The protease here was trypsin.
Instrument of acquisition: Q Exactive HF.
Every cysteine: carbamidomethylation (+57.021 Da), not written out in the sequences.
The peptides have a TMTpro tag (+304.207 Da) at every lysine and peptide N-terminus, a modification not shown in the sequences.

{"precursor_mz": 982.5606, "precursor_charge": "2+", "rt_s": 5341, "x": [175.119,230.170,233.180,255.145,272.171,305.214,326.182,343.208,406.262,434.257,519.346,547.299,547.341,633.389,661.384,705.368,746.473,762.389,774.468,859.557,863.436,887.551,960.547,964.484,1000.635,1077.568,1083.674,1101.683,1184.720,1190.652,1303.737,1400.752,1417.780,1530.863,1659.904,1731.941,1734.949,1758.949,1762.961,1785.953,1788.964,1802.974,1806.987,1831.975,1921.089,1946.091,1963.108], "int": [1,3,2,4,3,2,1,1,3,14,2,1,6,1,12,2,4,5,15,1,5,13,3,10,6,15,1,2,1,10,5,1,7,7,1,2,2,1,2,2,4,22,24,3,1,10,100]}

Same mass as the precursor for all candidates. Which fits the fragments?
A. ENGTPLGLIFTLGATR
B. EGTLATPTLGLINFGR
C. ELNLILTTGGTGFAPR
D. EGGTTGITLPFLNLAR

ELNLILTTGGTGFAPR, candidate C.

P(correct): 99%
Annotated peaks:
mz,ion
175.119,y1
255.145,y2-NH3
272.171,y2
305.214,whole tag
326.182,y3-NH3
343.208,y3
406.262,a1
434.257,b1
519.346,a2
547.299,y5
547.341,b2
633.389,a3
661.384,b3
705.368,y7
746.473,a4
762.389,y8
774.468,b4
859.557,a5
863.436,y9
887.551,b5
964.484,y10
1000.635,b6
1077.568,y11
1083.674,b7-H2O
1101.683,b7
1184.720,b8-H2O
1190.652,y12
1303.737,y13
1400.752,y14-NH3
1417.780,y14
1530.863,y15